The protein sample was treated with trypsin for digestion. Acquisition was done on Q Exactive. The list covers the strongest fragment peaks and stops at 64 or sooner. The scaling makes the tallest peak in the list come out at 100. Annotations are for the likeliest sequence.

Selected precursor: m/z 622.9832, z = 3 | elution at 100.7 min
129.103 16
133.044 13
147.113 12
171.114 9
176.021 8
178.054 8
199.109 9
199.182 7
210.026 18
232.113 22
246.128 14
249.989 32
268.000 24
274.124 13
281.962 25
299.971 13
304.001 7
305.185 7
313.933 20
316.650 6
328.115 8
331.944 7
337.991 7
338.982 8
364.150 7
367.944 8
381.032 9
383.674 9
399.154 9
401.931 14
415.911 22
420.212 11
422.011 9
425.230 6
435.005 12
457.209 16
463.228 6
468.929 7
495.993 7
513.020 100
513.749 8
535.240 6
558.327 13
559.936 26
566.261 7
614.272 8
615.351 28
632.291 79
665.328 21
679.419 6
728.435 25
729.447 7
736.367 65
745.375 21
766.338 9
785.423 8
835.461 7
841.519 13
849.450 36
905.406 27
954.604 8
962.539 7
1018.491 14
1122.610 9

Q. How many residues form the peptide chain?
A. The peptide is 17 residues long.

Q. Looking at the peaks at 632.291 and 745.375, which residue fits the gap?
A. The distance between the peaks is 113.084, which fits the residue mass of leucine or isoleucine (L/I), 113.084.

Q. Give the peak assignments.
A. y1 +K at 147.113, y3 +AS at 305.185, y4 +D at 420.212, y5 +D at 535.240, y6 +P at 632.291, y6++ at 316.650, y7 +L at 745.375, y8 +C(cam) at 905.406, y9 +L at 1018.491, b5 at 566.261, b6 +V at 665.328, b7 +A at 736.367, b8 +I at 849.450, b8++ at 425.230, b9 +L at 962.539, y1-H2O at 129.103, int. PDD at 328.115, int. PDDA at 399.154, imm(C(cam)) at 133.044

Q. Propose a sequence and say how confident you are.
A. LHEADVAILC(cam)LPDDASK (confident, 99%)